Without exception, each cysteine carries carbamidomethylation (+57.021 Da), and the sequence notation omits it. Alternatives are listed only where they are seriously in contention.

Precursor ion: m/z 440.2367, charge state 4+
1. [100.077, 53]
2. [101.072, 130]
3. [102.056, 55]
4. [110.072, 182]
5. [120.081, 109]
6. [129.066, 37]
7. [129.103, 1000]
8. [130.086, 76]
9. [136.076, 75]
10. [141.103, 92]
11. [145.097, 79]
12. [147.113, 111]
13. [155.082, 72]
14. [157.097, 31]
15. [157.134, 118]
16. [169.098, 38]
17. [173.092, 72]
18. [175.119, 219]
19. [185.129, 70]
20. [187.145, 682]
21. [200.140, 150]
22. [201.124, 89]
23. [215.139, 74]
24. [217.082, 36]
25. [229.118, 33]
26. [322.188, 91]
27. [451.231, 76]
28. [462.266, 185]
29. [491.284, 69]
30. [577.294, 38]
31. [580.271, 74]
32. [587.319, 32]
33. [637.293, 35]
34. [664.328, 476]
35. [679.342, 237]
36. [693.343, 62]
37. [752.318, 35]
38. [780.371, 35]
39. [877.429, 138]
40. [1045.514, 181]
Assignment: LATDIAKPAPSSDKSEK, probability 0.99
Chemical formula: C75H128N20O28
Theoretical neutral mass: 1756.9207 Da
Precursor error: -1.7 ppm
Share of listed intensity explained: 36%
Bonds covered: 7 of 16
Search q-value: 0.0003
From protein: Electron transfer protein 1 (NCU04817, Q7S6L8)
Taxon: Neurospora crassa
Observed mass: 1756.918 Da
Stretches of unproven order: L1-A2, T3-K7, P8-A9, S12-D13, K14-E16
Peak identities:
y1+: 147.113
y4+: 491.284
y6+: 693.343
y7+: 780.371
y8+: 877.429
y10+: 1045.514
b2+: 185.129
y1-H2O+: 129.103
y1-NH3+: 130.086
y3-H2O++: 173.092
a2+: 157.134
E immonium: 102.056

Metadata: The biological material was derived from Neurospora crassa. Experimental condition: strain: FGSC 2489; genotype: wild type; medium: Vogel's salts, pre-grown on 2% sucrose; treatment: cellobiose; dose: 0.5%; time: 2 minute. The proteins were cleaved with trypsin. Run on Q Exactive.